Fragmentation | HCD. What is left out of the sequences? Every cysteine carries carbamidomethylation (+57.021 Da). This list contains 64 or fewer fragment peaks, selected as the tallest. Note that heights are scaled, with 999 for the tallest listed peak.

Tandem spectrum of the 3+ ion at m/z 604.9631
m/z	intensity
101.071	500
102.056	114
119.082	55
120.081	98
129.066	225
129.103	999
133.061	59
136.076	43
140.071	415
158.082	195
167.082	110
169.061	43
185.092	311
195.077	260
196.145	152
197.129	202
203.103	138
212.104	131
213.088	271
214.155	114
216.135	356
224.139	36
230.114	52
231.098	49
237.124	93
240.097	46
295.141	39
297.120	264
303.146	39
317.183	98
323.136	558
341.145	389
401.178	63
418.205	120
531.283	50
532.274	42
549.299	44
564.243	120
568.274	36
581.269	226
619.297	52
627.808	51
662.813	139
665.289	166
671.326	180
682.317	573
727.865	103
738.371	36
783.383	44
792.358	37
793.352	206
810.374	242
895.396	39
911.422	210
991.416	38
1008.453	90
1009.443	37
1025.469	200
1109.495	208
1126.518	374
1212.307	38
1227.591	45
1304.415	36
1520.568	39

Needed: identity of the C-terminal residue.
Asparagine, symbol N.

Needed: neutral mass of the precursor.
Evaluating 3 × (m/z − 1.00728) gives 1811.867 Da.

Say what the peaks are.
y5+ 682.32
immonium Q 101.07
b3-H2O+ 341.15
y9+ 1126.52
int SK 216.14
b2-H2O+ 213.09
y6+ 810.37
y4+ 581.27
y7+ 911.42
y9-NH3+ 1109.50
y6-NH3+ 793.35
y8+ 1025.47
y11++ 671.33
y5-NH3+ 665.29
y11-NH3++ 662.81
a2+ 203.10
int TQ-H2O 212.10
y3+ 418.21
y4-NH3+ 564.24
a1+ 102.06
y12++ 727.87
int SKT 317.18
y3-NH3+ 401.18
y1+ 133.06
y10-NH3++ 619.30
int TQ 230.11
y10++ 627.81
b2+ 231.10
y13-NH3++ 783.38
immonium Y 136.08
y6-H2O+ 792.36

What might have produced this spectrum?
ETQISKTNTQTYREN
How sure: very high
Next best: none

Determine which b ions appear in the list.
b2.

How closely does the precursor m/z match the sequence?
m/z (calc) = 604.9623; error = +1.4 ppm.